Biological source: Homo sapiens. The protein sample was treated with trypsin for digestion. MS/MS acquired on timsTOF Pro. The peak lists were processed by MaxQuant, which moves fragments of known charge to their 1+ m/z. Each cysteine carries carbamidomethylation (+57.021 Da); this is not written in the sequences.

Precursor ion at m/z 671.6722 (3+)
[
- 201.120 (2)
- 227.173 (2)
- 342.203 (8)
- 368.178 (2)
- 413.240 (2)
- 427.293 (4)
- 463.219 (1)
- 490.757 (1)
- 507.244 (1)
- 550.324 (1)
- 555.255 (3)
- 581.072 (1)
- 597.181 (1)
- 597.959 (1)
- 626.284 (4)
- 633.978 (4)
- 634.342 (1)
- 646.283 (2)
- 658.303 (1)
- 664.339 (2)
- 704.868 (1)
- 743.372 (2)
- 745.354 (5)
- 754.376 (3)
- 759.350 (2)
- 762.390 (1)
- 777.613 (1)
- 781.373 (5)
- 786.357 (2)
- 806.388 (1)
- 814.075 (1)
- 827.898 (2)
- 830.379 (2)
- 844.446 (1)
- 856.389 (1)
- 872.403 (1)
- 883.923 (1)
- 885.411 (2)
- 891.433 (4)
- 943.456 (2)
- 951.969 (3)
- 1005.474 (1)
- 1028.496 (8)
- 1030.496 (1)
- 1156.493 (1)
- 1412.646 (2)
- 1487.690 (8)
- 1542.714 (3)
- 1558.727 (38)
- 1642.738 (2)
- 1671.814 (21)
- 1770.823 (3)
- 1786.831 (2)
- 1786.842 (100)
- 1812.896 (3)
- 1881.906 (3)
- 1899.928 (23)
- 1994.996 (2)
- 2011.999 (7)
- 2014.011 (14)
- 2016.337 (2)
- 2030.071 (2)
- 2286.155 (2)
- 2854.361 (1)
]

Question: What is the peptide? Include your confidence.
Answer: LLDIACWIHHKYNSDK
How sure: high, 99%

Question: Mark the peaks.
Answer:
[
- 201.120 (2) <?>
- 227.173 (2) <b2>
- 342.203 (8) <b3>
- 368.178 (2) <?>
- 413.240 (2) <int(LDIA)>
- 427.293 (4) <?>
- 463.219 (1) <y4>
- 490.757 (1) <?>
- 507.244 (1) <?>
- 550.324 (1) <?>
- 555.255 (3) <?>
- 581.072 (1) <?>
- 597.181 (1) <?>
- 597.959 (1) <?>
- 626.284 (4) <y5>
- 633.978 (4) <y15 3+>
- 634.342 (1) <?>
- 646.283 (2) <?>
- 658.303 (1) <?>
- 664.339 (2) <y10 2+>
- 704.868 (1) <?>
- 743.372 (2) <?>
- 745.354 (5) <?>
- 754.376 (3) <y6>
- 759.350 (2) <?>
- 762.390 (1) <?>
- 777.613 (1) <?>
- 781.373 (5) <?>
- 786.357 (2) <?>
- 806.388 (1) <?>
- 814.075 (1) <?>
- 827.898 (2) <y13-NH3 2+>
- 830.379 (2) <?>
- 844.446 (1) <?>
- 856.389 (1) <?>
- 872.403 (1) <?>
- 883.923 (1) <?>
- 885.411 (2) <y14-NH3 2+>
- 891.433 (4) <y7>
- 943.456 (2) <?>
- 951.969 (3) <?>
- 1005.474 (1) <?>
- 1028.496 (8) <y8>
- 1030.496 (1) <?>
- 1156.493 (1) <?>
- 1412.646 (2) <?>
- 1487.690 (8) <y11>
- 1542.714 (3) <?>
- 1558.727 (38) <y12>
- 1642.738 (2) <?>
- 1671.814 (21) <y13>
- 1770.823 (3) <?>
- 1786.831 (2) <y14>
- 1786.842 (100) <?>
- 1812.896 (3) <?>
- 1881.906 (3) <y15-H2O>
- 1899.928 (23) <y15>
- 1994.996 (2) <?>
- 2011.999 (7) <?>
- 2014.011 (14) <?>
- 2016.337 (2) <?>
- 2030.071 (2) <?>
- 2286.155 (2) <?>
- 2854.361 (1) <?>
]